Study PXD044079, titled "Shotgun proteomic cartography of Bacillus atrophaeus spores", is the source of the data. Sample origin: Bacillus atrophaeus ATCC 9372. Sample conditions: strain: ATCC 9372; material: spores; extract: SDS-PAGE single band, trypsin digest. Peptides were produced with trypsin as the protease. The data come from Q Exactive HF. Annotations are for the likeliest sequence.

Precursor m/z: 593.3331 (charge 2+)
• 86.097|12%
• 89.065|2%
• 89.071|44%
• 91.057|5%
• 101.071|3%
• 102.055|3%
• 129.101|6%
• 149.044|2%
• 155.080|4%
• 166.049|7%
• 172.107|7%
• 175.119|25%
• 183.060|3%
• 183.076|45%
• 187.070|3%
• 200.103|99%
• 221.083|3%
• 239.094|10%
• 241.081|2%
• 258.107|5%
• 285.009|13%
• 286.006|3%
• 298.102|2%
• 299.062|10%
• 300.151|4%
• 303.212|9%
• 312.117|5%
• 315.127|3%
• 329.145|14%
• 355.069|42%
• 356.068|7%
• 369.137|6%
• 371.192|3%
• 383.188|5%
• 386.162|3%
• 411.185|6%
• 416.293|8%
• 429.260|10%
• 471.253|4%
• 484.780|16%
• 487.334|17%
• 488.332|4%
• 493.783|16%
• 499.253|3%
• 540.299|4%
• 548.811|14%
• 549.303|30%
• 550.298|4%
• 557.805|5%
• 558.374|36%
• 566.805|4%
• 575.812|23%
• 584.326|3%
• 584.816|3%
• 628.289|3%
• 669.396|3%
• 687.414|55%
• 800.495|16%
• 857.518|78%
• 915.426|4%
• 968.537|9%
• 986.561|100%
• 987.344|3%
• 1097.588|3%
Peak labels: y1 at 175.119, y2 at 303.212, y3 at 416.293, y4 at 487.334, y5 at 558.374, y6 at 687.414, y7 at 800.495, y8 at 857.518, y8++ at 429.260, y9 at 986.561, y9++ at 493.783, y10++ at 557.805, b2 at 200.103, b3 at 329.145, b4 at 386.162, b5 at 499.253, b6 at 628.289, y6-H2O at 669.396, y9-H2O at 968.537, y9-H2O++ at 484.780, y10-NH3 at 1097.588, y10-H2O++ at 548.811, y10-NH3++ at 549.303, b2-NH3 at 183.076, b3-NH3 at 312.117, b4-NH3 at 369.137, a2 at 172.107, a5 at 471.253, precursor-H2O++ at 584.326, precursor-NH3++ at 584.816, internal EG at 187.070, internal QE at 258.107, internal QEG at 315.127, internal GLEA at 371.192, L/I immonium at 86.097, Q immonium at 101.071, E immonium at 102.055
Sequences that fit:
* AQEGLEAAIKR	0.99
Chemical formula: C50H88N16O17
Precursor mass error: +0.3 ppm
Cleavages seen: 10 of 10
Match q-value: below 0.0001
From protein: Methylisocitrate lyase (BATR1942_10365, A0ABM5LYM6)
Position in protein: 167-177
Residues the ladder does not order: none